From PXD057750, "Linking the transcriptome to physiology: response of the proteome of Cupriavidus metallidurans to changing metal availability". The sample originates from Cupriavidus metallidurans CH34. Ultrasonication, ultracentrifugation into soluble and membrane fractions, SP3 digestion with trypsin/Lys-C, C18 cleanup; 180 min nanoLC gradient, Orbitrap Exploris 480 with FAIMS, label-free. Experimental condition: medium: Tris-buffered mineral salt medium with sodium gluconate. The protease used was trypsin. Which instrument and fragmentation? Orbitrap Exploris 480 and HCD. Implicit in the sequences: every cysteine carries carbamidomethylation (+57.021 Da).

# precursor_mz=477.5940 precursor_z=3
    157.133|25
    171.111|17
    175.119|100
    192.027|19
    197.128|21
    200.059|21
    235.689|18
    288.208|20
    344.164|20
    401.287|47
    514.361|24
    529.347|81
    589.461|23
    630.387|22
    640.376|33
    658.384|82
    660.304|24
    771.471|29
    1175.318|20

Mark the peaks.
175.12 = y1 +R, 288.21 = y2 +L, 401.29 = y3 +L, 529.35 = y4 +Q, 658.38 = y5 +E, 771.47 = y6 +L, 660.30 = b7, 640.38 = y5-H2O, 344.16 = internal PM[Oxidation]V

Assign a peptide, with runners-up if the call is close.
GPM[Oxidation]VTSALEQLLR
Confidence in the match: 99%
Could also be: -

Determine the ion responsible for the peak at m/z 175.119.
That's y1 at m/z 175.119, in other words the last residue (R), charge 1+.

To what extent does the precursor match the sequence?
+0.2 ppm, based on a calculated m/z of 477.5939.

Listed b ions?
b7.